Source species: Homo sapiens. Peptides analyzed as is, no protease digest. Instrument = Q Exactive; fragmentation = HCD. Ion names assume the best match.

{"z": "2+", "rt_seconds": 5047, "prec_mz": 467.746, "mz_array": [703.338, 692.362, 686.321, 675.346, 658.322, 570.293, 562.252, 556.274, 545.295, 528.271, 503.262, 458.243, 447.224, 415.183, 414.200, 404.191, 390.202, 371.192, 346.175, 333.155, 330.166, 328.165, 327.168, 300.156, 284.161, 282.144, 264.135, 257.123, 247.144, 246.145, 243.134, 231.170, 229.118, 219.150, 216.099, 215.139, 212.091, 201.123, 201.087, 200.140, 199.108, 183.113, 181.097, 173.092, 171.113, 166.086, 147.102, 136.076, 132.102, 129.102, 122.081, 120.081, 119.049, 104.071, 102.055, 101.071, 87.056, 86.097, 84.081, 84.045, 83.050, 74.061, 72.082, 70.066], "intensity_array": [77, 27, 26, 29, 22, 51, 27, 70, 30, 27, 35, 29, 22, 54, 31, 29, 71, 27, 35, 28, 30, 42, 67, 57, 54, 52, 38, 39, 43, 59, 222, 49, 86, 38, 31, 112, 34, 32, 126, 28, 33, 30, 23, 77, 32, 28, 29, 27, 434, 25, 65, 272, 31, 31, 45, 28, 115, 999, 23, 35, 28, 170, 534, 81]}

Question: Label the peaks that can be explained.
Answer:
132.102,y1 +L
246.145,y2 +N
545.295,y5 +PTT
692.362,y6 +F
243.134,b2 +IE
390.202,b3 +F
229.118,y2-NH3
330.166,y3-NH3
528.271,y5-NH3
570.293,b5-H2O
215.139,a2
171.113,int. PT-CO
181.097,int. PT-H2O
199.108,int. PT
216.099,int. TN
282.144,int. PTT-H2O
300.156,int. PTT
328.165,int. FPT-H2O
346.175,int. FPT
414.200,int. PTTN
447.224,int. FPTT
70.066,imm. P
74.061,imm. T
84.045,imm. E-H2O
86.097,imm. L/I
87.056,imm. N
102.055,imm. E
120.081,imm. F

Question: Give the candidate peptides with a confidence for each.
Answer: IEFPTTNL (confidence 90%)

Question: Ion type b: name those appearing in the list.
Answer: b2 and b3.

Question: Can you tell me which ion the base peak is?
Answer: Ion imm. L/I is the peak at m/z 86.097: the immonium ion of leucine or isoleucine.

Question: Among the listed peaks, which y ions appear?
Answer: y1, y2, y5 and y6.